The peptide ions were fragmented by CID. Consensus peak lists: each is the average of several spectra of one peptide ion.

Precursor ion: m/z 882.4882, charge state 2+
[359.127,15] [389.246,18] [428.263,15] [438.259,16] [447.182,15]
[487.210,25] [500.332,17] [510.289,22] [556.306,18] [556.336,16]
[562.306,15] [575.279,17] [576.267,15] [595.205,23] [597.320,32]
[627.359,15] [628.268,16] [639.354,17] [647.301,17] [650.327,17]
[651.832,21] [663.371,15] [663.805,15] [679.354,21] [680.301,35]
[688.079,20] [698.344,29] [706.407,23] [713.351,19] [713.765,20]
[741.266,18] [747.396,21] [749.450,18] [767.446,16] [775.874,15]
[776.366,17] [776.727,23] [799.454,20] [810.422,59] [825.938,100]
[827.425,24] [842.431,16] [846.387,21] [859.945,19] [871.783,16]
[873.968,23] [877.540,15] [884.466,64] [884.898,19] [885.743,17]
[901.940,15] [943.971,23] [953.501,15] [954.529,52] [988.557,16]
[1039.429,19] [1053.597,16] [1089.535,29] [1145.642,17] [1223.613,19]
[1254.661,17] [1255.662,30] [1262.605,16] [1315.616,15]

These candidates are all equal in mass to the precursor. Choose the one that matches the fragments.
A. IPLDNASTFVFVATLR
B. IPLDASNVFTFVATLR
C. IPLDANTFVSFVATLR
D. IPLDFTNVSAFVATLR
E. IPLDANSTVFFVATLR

Answer: B (IPLDASNVFTFVATLR). How many b and y ions match? 5 for A, 10 for B, 6 for C, 4 for D and 7 for E.

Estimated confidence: confident
What each peak is: 825.938 is y15²⁺, 810.422 is b8, 954.529 is y8, 597.320 is b6, 873.968 is parent-NH3²⁺, 706.407 is y6, 510.289 is b5, 389.246 is y3, 1254.661 is y11, 1053.597 is y9, 663.371 is y12²⁺